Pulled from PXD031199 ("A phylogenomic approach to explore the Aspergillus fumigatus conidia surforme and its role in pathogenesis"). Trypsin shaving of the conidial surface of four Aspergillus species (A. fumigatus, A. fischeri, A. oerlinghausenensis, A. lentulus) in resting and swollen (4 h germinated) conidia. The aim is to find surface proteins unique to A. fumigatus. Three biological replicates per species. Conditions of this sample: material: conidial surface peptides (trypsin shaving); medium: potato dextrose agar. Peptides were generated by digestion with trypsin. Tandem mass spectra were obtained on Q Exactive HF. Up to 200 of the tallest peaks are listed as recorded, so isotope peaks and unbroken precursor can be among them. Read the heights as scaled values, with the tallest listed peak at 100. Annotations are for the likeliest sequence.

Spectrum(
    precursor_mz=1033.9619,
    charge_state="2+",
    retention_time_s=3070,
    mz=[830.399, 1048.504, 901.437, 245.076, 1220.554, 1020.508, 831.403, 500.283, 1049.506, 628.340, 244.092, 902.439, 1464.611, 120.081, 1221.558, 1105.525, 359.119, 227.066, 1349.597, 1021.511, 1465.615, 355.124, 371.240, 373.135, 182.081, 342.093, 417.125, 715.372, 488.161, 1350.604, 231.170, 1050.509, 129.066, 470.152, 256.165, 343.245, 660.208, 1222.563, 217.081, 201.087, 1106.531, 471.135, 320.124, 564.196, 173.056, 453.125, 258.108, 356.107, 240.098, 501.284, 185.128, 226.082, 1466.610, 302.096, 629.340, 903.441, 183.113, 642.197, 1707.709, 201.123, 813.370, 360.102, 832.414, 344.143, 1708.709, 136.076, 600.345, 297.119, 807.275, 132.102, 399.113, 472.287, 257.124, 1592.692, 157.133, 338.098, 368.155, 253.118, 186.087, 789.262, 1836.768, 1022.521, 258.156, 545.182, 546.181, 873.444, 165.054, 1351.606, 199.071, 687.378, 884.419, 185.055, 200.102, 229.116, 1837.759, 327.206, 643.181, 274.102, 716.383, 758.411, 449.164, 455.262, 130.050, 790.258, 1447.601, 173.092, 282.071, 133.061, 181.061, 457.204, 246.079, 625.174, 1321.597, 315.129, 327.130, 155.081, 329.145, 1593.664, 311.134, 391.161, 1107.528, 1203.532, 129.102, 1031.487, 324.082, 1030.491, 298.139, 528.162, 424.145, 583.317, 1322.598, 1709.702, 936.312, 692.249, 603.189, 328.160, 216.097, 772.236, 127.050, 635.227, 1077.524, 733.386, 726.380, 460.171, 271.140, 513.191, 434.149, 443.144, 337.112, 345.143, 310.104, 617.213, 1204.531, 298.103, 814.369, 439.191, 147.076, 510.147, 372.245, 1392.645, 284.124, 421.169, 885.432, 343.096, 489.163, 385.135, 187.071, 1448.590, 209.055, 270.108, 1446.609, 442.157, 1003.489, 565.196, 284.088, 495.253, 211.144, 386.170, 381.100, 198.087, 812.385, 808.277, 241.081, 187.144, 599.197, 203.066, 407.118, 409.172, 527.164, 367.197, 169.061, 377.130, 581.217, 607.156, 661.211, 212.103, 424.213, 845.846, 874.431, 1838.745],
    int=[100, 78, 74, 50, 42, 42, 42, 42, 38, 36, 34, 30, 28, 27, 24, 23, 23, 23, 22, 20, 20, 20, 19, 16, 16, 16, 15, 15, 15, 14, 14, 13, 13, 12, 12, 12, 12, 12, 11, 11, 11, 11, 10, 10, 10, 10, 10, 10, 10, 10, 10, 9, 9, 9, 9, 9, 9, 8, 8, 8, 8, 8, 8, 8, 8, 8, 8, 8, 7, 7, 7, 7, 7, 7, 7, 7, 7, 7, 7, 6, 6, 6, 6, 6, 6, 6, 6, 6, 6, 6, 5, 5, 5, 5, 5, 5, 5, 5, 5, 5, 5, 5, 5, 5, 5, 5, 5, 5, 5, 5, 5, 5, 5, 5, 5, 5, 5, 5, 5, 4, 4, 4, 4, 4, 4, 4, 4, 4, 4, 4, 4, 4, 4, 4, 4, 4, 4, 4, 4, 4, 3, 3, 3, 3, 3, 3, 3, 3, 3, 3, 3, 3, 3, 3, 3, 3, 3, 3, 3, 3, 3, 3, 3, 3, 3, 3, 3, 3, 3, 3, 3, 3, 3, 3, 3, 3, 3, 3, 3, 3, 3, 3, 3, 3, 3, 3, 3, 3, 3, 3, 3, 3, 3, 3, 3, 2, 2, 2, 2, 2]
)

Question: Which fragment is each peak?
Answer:
| m/z | ion |
|---|---|
| 132.102 | y1 +L |
| 231.170 | y2 +V |
| 258.156 | b2 +RT |
| 371.240 | b3 +I |
| 500.283 | b4 +E |
| 628.340 | b5 +Q |
| 715.372 | b6 +S |
| 830.399 | b7 +D |
| 901.437 | b8 +A |
| 1048.504 | b9 +F |
| 1105.525 | b10 +G |
| 1220.554 | b11 +D |
| 1349.597 | b12 +E |
| 1464.611 | b13 +D |
| 1592.692 | b14 +Q |
| 1707.709 | b15 +D |
| 812.385 | b7-18 |
| 813.370 | b7-17 |
| 1030.491 | b9-18 |
| 1031.487 | b9-17 |
| 1203.532 | b11-17 |
| 1446.609 | b13-18 |
| 1447.601 | b13-17 |
| 845.846 | b15-17^2 |
| 343.245 | a3 |
| 472.287 | a4 |
| 600.345 | a5 |
| 687.378 | a6 |
| 873.444 | a8 |
| 1020.508 | a9 |
| 1321.597 | a12 |
| 173.056 | int. GD |
| 185.055 | int. SD-18 |
| 187.071 | int. DA |
| 198.087 | int. QS-18 |
| 201.123 | int. EV-28 |
| 203.066 | int. SD |
| 216.097 | int. QS |
| 217.081 | int. DE-28 |
| 227.066 | int. DE-18 |
| 229.116 | int. EV |
| 240.098 | int. EQ-18 |
| 244.092 | int. DQ |
| 245.076 | int. DE |
| 258.108 | int. EQ |
| 274.102 | int. SDA |
| 284.088 | int. GDE-18 |
| 302.096 | int. GDE |
| 320.124 | int. FGD |
| 327.130 | int. EQS-18 |
| 342.093 | int. DED-18 |
| 344.143 | int. DEV |
| 345.143 | int. EQS |
| 355.124 | int. EDQ-18 |
| 359.119 | int. DQD |
| 360.102 | int. DED |
| 373.135 | int. EDQ |
| 391.161 | int. DAFG |
| 417.125 | int. GDED |
| 421.169 | int. SDAF |
| 449.164 | int. FGDE |
| 460.171 | int. EQSD |
| 488.161 | int. DEDQ |
| 120.081 | F immonium |
| 246.079 | int. DE+i |
| 343.096 | int. DED-18+i |
| 372.245 | b3+i |
| 489.163 | int. DEDQ+i |
| 501.284 | b4+i |
| 629.340 | b5+i |
| 814.369 | b7-17+i |
| 831.403 | b7+i |
| 902.439 | b8+i |
| 903.441 | b8+2i |
| 1021.511 | a9+i |
| 1022.521 | a9+2i |
| 1049.506 | b9+i |
| 1050.509 | b9+2i |
| 1106.531 | b10+i |
| 1107.528 | b10+2i |
| 1204.531 | b11-17+i |
| 1221.558 | b11+i |
| 1222.563 | b11+2i |
| 1322.598 | a12+i |
| 1350.604 | b12+i |
| 1351.606 | b12+2i |
| 1465.615 | b13+i |
| 1466.610 | b13+2i |
| 1708.709 | b15+i |
| 1709.702 | b15+2i |

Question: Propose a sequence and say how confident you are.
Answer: RTIEQSDAFGDEDQDEVL
Confidence: 0.99

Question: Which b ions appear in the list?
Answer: b2, b3, b4, b5, b6, b7, b8, b9, b10, b11, b12, b13, b14 and b15.

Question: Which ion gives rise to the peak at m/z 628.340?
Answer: Ion b5 is the peak at m/z 628.340: the first 5 residues (RTIEQ), charge 1+.